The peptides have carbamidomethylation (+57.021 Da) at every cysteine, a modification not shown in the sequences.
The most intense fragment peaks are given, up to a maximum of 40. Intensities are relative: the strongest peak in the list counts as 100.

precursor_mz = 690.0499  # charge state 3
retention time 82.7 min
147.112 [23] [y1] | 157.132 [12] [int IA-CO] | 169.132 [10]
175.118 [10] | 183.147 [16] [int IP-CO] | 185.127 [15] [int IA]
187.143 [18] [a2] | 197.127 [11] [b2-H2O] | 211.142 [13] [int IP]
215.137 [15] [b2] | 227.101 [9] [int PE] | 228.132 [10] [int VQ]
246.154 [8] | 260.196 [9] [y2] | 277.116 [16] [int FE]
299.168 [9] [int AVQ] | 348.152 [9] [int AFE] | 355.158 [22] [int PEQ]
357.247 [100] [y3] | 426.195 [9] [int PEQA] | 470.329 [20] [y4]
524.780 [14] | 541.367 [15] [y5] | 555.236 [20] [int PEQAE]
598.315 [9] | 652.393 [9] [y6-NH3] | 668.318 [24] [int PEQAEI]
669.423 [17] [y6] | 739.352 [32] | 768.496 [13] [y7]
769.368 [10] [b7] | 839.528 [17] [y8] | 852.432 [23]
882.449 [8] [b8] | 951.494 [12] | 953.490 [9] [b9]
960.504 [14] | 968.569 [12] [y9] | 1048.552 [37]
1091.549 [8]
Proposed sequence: LTPEQAEIAFEAVQAIPLK
Chance of being right: 99%
Modified residues: none
Precursor mass error: +1.3 ppm
Explained intensity: 73%
Bonds covered: 13 of 18
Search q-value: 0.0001
Observed mass: 2067.128 Da
Order not shown by the fragments: L1-T2, P3-E7

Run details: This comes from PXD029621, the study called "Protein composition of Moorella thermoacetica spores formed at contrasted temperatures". This one is from Moorella thermoacetica ATCC 39073. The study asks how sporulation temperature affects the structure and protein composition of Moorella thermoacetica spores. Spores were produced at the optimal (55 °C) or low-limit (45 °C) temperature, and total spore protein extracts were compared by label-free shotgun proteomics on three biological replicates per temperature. Experimental condition: strain: ATCC 39073; material: spores; treatment: sporulation at 55 °C; medium: meat liver agar; extract: total spore protein extract. The enzyme used for digestion was trypsin. Measured on Exactive Plus (HCD).